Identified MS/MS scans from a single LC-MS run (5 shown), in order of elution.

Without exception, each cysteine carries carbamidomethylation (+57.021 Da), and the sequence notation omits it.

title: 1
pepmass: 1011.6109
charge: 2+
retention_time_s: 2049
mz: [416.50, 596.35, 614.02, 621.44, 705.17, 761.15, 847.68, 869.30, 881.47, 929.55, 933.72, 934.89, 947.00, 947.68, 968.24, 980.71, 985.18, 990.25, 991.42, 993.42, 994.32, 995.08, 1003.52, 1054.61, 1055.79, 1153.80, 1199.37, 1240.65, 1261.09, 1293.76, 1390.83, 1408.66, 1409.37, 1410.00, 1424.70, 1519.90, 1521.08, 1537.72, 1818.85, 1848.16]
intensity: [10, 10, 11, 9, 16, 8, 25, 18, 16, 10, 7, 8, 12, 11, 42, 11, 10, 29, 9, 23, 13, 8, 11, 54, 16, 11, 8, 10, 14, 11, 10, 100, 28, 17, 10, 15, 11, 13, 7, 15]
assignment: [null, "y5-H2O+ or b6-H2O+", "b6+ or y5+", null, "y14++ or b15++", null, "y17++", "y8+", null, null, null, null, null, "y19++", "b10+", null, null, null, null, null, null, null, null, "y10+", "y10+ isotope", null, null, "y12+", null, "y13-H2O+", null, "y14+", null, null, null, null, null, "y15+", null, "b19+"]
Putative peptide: KTVGVEPAADGKGVVVVIKR (confidence 99%)
Calculated monoisotopic mass: 2021.1997 Da; Bonds covered: 8 of 19; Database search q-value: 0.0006; Protein's organism: Homo sapiens; Residues whose order the peaks leave open: T2-V3, G4-V5, P7-A8, A9-D10, G11-K12, G13-K19

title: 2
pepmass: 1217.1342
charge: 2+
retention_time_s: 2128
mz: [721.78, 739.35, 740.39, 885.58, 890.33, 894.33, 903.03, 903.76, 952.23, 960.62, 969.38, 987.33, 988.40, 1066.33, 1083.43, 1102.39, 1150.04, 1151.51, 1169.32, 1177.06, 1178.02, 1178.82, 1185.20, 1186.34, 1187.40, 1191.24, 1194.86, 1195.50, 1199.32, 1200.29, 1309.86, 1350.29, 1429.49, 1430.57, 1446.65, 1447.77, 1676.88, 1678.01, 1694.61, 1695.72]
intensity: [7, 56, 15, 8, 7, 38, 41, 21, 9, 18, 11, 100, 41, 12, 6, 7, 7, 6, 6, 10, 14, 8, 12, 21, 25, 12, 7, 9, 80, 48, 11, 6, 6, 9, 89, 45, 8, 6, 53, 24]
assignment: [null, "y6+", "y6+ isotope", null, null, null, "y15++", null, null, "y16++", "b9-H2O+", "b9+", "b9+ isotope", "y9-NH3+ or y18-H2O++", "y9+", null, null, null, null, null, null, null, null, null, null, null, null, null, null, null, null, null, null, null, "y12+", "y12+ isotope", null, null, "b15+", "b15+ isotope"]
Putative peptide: VLATEDRSDHLIQTDTVNLHR (confidence 90%)
Calculated monoisotopic mass: 2432.2408 Da; Bonds covered: 5 of 20; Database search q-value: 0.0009; Protein's organism: Homo sapiens; Residues whose order the peaks leave open: V1-E5, R7-D9, H10-I12, Q13-D15, T16-R21

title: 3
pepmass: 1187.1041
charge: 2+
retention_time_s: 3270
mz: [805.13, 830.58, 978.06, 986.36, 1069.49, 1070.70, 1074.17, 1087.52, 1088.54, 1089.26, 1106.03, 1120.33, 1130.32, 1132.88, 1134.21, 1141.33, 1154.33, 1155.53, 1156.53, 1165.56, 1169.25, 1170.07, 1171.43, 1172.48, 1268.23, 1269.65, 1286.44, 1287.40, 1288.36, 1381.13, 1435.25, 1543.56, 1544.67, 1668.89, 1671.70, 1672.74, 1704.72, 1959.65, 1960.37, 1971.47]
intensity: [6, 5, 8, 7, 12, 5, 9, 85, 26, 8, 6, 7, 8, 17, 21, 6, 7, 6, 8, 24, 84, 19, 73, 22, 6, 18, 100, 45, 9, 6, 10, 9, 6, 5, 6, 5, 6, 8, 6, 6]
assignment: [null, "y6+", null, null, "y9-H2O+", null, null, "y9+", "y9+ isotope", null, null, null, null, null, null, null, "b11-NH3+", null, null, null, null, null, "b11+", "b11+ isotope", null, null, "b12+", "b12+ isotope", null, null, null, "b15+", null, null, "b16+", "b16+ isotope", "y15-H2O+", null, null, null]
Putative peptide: RGPQLVCTGSDDGTVKLWDIR (confidence 90%)
Calculated monoisotopic mass: 2372.1907 Da; Bonds covered: 4 of 20; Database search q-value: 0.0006; Protein's organism: Homo sapiens; Residues whose order the peaks leave open: R1-D11, G13-V15, L17-R21

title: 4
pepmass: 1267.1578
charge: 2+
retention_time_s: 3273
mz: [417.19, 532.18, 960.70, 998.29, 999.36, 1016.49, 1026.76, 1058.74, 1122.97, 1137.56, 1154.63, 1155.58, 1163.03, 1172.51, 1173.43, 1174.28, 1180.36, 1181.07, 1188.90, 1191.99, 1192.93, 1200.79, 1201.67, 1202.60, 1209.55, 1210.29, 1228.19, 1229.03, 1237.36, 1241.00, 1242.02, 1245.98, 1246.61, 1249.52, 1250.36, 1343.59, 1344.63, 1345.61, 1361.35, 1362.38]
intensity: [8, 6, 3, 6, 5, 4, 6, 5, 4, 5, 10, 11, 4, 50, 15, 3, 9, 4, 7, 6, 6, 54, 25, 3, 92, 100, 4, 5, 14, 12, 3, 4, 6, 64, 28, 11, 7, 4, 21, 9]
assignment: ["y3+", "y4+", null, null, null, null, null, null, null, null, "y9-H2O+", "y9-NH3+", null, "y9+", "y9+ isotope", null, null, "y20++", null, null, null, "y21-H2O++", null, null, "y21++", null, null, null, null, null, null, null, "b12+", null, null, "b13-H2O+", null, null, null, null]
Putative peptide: DGKYSQVLANGLDNKLREDLER (confidence 90%)
Calculated monoisotopic mass: 2532.2932 Da; Bonds covered: 6 of 21; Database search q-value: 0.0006; Protein's organism: Homo sapiens; Residues whose order the peaks leave open: K3-L12, N14-E18, L20-R22

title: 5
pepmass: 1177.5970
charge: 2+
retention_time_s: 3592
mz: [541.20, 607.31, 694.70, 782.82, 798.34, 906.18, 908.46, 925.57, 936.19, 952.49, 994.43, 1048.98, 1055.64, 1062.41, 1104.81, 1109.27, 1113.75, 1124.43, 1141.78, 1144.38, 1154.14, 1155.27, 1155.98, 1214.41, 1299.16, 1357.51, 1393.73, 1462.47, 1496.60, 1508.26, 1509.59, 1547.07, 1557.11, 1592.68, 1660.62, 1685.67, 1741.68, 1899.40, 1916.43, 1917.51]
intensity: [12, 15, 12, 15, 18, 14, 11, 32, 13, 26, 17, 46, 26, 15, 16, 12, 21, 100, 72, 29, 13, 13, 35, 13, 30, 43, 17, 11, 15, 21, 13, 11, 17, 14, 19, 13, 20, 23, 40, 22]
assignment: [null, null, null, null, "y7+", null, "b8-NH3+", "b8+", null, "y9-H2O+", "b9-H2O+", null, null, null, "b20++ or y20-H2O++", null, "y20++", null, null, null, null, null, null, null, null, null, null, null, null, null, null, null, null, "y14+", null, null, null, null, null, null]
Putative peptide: KNFATSLYSMIKGDTSGDYKK (confidence 90%)
Calculated monoisotopic mass: 2353.1624 Da; Bonds covered: 4 of 20; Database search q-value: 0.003; Protein's organism: Homo sapiens; Residues whose order the peaks leave open: N2-L7, S9-D14, T15-K21

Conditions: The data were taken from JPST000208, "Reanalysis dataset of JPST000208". Sample: Homo sapiens. SILAC-labelled cell lysates (SW480 light, SW620 heavy) mixed, digested, separated by strong cation exchange fractionation followed by reversed-phase nanoLC-MS/MS with CID on an LTQ Orbitrap Velos. The sample: material: cultured cells; health: colorectal cancer; mixed cell lines: SW480 (non-metastatic) and SW620 (metastatic). The peptides result from digestion with trypsin. Instrument | LTQ Orbitrap Velos. The fragment scans are low resolution (about ±0.5 m/z).